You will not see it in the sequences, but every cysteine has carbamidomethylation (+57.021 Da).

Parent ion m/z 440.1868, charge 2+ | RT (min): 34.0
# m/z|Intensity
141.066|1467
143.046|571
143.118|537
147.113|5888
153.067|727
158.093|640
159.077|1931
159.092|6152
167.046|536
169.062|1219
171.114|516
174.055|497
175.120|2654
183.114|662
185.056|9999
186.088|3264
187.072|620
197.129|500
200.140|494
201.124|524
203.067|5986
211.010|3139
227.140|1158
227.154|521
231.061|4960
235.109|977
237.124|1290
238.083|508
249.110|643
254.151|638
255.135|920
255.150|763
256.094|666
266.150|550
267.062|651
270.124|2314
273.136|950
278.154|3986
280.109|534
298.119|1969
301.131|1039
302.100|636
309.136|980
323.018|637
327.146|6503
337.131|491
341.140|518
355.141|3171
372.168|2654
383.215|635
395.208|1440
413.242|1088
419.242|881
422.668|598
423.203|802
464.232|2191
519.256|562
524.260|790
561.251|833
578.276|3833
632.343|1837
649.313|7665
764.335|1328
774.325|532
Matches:
1. DDANWMK (99%)
Modified residues: none | Chemical formula: C37H54N10O13S | Calculated monoisotopic mass: 878.3593 Da | Error: -0.2 ppm | Intensity explained: 40% | Cleavages seen: 6 of 6 | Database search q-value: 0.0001 | Protein match: Succinate dehydrogenase [ubiquinone] flavoprotein subunit, mitochondrial (CHLRE_14g619133v5, A8HP06) | Taxon: Chlamydomonas reinhardtii | Observed mass: 878.359 Da | Order not shown by the fragments: none
Fragment matches: {"147.11": "y1", "159.09": "W immonium", "203.07": "a2", "231.06": "b2", "278.15": "y2", "302.10": "b3", "372.17": "int(ANW)", "464.23": "y3", "561.25": "y4-NH3", "578.28": "y4", "649.31": "y5", "764.34": "y6"}

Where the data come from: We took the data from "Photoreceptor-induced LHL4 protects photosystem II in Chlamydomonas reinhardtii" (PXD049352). The sample is from Chlamydomonas reinhardtii. The study examines how the LHC-like protein LHL4, induced by UV-B and blue light photoreceptor signalling in Chlamydomonas reinhardtii, protects photosystem II under light stress. Crosslinking mass spectrometry was applied to LHL4-containing blue native gel bands from thylakoids to map its interaction with monomeric photosystem II core complexes. Mildly lysed cells crosslinked with DMTMM, thylakoids purified and separated by BN-PAGE; LHL4 bands excised, re-crosslinked, in-gel digested; 180 min LC gradient, Orbitrap Exploris 480, stepped HCD, charge 3-8. The digest was prepared with trypsin. Instrument for these spectra: Orbitrap Exploris 480.